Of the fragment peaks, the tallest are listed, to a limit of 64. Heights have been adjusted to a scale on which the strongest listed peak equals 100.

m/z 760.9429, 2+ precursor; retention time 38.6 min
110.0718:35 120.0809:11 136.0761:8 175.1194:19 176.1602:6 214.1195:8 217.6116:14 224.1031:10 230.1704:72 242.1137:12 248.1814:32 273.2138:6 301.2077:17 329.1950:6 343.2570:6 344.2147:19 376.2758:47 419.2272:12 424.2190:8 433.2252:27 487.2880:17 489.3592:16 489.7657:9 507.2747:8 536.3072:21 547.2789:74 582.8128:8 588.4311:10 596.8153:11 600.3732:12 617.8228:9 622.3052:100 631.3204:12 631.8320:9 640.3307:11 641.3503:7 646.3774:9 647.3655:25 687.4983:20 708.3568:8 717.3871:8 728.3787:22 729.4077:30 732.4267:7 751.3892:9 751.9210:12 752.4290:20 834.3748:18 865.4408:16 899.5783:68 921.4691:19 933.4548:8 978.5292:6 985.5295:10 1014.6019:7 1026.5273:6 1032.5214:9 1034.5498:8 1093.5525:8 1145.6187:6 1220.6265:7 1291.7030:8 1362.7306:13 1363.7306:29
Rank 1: (+229.16)-NYDPDVVLK(+229.16)
Reliability: 99%
Modified residues: a TMT 6/10/11-plex tag on the N-terminus and a TMT 6/10/11-plex tag on K9
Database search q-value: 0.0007
From protein: Tubulin tyrosine ligase like 12 (Ttll12, D4A1Q9)
Location: 560-568
Taxon: Rattus norvegicus
Precursor neutral mass: 1519.871 Da
Peptide ends: one end was not made by the enzyme
Identified fragments:
mz,ion
376.28,y1
489.36,y2
588.43,y3
687.50,y4
899.58,y6
1014.60,y7
344.21,b1
507.27,b2
622.31,b3
834.37,b5
933.45,b6
1032.52,b7
1145.62,b8
752.43,precursor-NH3++
136.08,imm. Y
230.17,tag ion

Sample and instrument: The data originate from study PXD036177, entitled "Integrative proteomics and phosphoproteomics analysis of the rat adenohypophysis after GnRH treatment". Sampled organism(s): Rattus norvegicus. Sample conditions: material: adenohypophysis; multiplexed conditions: negative control and GnRH (gonadorelin) treated. Proteolysis: trypsin. Tandem mass spectra were obtained on Q Exactive HF by means of HCD fragmentation.